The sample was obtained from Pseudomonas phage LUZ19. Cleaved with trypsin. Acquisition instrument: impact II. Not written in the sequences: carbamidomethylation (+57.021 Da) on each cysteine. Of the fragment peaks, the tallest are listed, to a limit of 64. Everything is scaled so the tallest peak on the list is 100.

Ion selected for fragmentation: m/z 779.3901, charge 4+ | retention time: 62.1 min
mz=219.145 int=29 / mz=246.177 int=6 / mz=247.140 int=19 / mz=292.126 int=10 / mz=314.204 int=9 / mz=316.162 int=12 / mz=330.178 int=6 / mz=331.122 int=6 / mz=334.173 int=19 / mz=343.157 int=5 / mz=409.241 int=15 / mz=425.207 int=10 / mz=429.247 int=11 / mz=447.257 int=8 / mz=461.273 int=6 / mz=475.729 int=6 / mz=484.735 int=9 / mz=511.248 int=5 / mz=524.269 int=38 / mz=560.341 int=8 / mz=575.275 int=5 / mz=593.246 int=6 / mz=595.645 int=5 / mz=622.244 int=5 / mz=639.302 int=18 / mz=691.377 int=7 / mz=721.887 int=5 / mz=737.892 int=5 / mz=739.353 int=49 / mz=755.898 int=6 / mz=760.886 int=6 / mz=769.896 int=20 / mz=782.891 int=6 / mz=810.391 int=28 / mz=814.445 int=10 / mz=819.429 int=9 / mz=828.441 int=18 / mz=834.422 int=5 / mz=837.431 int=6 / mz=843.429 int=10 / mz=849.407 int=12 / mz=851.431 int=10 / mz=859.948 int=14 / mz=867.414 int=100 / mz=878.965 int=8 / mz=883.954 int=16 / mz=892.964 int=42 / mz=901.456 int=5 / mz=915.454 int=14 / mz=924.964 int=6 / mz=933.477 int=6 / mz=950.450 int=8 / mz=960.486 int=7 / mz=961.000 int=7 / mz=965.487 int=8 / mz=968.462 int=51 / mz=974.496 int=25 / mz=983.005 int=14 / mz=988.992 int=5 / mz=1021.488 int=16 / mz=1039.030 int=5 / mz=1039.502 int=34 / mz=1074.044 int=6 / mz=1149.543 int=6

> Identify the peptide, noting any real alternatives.
VFSLLLEHDKLM[Oxidation]NVEYQATGATNDYVK - very high, 98%

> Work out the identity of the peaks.
219.15 a(2)
246.18 y(2)
247.14 b(2)
292.13 YQ internal
314.20 SLL internal
316.16 b(3)-18
331.12 TND internal
334.17 b(3)
343.16 NVE internal
409.24 y(3)
425.21 y(8)-18^2
429.25 b(4)-18
447.26 b(4)
461.27 FSLL internal
475.73 y(9)-18^2
484.74 y(9)^2
511.25 y(10)-18^2
524.27 y(4)
560.34 b(5)
575.28 y(11)-18^2
595.65 b(15)^3
721.89 b(12)^2
739.35 y(6)
769.90 b(13)-18^2
810.39 y(7)
819.43 b(14)-18^2
828.44 b(14)^2
849.41 y(8)-18
867.41 y(8)
883.95 b(15)-18^2
892.96 b(15)^2
950.45 y(9)-18
965.49 b(16)-18^2
968.46 y(9)
974.50 b(16)^2
1021.49 y(10)-18
1039.50 y(10)
1074.04 b(18)^2
1149.54 y(11)-18